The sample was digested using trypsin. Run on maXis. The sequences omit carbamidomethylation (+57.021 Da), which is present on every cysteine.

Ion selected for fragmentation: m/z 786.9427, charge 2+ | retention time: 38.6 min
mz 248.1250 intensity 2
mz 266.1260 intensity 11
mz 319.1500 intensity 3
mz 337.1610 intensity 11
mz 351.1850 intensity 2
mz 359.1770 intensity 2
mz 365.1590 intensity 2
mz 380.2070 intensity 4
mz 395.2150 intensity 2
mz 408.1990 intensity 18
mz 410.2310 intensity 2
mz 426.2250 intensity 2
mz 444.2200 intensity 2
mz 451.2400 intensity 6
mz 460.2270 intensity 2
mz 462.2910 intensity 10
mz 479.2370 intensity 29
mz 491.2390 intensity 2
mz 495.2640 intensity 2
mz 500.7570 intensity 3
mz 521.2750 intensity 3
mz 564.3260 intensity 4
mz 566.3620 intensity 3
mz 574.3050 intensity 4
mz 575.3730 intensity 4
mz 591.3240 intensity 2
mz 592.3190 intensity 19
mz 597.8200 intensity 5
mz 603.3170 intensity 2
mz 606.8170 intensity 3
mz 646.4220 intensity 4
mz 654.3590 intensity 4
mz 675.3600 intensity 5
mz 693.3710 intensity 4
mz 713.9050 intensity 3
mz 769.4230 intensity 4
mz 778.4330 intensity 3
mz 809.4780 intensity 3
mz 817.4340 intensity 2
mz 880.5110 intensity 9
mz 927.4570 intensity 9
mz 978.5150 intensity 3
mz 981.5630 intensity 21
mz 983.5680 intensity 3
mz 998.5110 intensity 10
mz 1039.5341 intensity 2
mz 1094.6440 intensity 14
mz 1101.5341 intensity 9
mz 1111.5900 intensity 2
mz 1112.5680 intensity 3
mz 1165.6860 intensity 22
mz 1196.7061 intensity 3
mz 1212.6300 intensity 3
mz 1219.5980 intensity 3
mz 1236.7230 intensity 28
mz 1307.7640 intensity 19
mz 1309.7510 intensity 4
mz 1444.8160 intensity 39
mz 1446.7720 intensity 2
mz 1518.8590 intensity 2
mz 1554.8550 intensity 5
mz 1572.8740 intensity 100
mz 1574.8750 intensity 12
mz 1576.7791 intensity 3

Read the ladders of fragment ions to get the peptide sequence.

The 2+ precursor at m/z 786.9427 corresponds to a neutral mass of 1571.871 Da.

y series, read from the C-terminus, starting from water plus a proton (19.018):
y? 462.2910: +443.2732 = unidentified residues
y? 575.3730: +113.0820 = L/I
y? 646.4220: +71.0490 = A
y? 809.4780: +163.0560 = Y
y? 880.5110: +71.0330 = A
y? 981.5630: +101.0520 = T
y? 1094.6440: +113.0810 = L/I
y? 1165.6860: +71.0420 = A
y? 1236.7230: +71.0370 = A
y? 1307.7640: +71.0410 = A
y? 1444.8160: +137.0520 = H
Delta (MH+ - last y): 128.06 = a gap that fits Q, or A + G (order open)

b ions: N-terminus first, starting mass one proton (1.007):
b? 266.1260: +265.1187 = a gap that fits H + Q (order open)
b? 337.1610: +71.0350 = A
b? 408.1990: +71.0380 = A
b? 479.2370: +71.0380 = A
b? 592.3190: +113.0820 = L/I
b? 693.3710: +101.0520 = T
b? 927.4570: +234.0860 = a gap that fits A + Y, or F + S, or M(+15.99) + S (order open)
b? 998.5110: +71.0540 = A
b? 1111.5900: +113.0790 = L/I
b? 1212.6300: +101.0400 = T
Beyond the last b ion, up to the whole peptide (MH+, less water): 342.24 = unidentified residues

Reading, N- to C-terminus: <gap 128.06>HAAALTAYALT<gap 342.24> (unresolved stretches are given as masses). Each L may be isoleucine.

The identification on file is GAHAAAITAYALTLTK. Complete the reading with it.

- GA: calculated 128.059, observed 128.06
- LTK: calculated 342.227, observed 342.24
Whole peptide: calculated 1571.867 Da, measured 1571.871.

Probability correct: 99%
Peak annotations: 462.2910 is y4, 575.3730 is y5, 646.4220 is y6, 809.4780 is y7, 880.5110 is y8, 981.5630 is y9, 1094.6440 is y10, 1165.6860 is y11, 1236.7230 is y12, 1307.7640 is y13, 1444.8160 is y14, 266.1260 is b3, 337.1610 is b4, 408.1990 is b5, 479.2370 is b6, 592.3190 is b7, 693.3710 is b8, 927.4570 is b10, 998.5110 is b11, 1111.5900 is b12, 1212.6300 is b13, 606.8170 is b13^2, 713.9050 is y14-18^2, 319.1500 is b4-18, 574.3050 is b7-18, 675.3600 is b8-18, 597.8200 is b13-18^2, 654.3590 is b14-18^2, 380.2070 is a5, 451.2400 is a6, 564.3260 is a7, 778.4330 is parent-17^2, 1572.8740 is parent